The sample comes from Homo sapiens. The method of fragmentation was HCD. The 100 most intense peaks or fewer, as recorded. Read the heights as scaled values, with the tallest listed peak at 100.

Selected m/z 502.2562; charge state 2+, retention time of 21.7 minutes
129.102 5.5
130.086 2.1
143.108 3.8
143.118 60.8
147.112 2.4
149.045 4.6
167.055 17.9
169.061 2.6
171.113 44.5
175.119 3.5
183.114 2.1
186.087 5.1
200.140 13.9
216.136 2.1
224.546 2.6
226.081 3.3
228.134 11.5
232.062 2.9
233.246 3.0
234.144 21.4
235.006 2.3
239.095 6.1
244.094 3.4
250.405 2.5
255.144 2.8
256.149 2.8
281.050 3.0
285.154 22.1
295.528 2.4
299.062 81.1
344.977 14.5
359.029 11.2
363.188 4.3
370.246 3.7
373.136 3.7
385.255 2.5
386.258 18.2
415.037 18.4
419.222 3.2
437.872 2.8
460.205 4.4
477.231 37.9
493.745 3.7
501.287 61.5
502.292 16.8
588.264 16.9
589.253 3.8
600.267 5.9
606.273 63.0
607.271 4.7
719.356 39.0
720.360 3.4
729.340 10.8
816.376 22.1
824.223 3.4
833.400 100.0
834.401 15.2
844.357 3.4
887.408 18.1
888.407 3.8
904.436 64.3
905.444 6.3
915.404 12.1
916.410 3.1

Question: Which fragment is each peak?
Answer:
y1-H2O: 129.10
y1-NH3: 130.09
a2: 143.12
y1: 147.11
b2: 171.11
int. AN: 186.09
int. NL-CO: 200.14
y2-H2O: 216.14
int. EN-H2O: 226.08
int. NL: 228.13
y2: 234.14
int. EN: 244.09
b3: 285.15
y3: 363.19
int. ENE: 373.14
y4-NH3: 460.21
y4: 477.23
precursor-NH3++: 493.75
y5-H2O: 588.26
y5: 606.27
y5 13C: 607.27
y6: 719.36
y6 13C: 720.36
y7-NH3: 816.38
y7: 833.40
y7 13C: 834.40
y8-NH3: 887.41
y8-NH3 13C: 888.41
y8: 904.44
y8 13C: 905.44

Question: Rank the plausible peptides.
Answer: VANLENESK
Match confidence: 99%
Close rivals: nothing close

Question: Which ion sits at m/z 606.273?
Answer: m/z 606.273 represents y5, namely the last 5 residues (ENESK), charge 1+.

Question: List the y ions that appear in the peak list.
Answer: y1, y2, y3, y4, y5, y6, y7 and y8.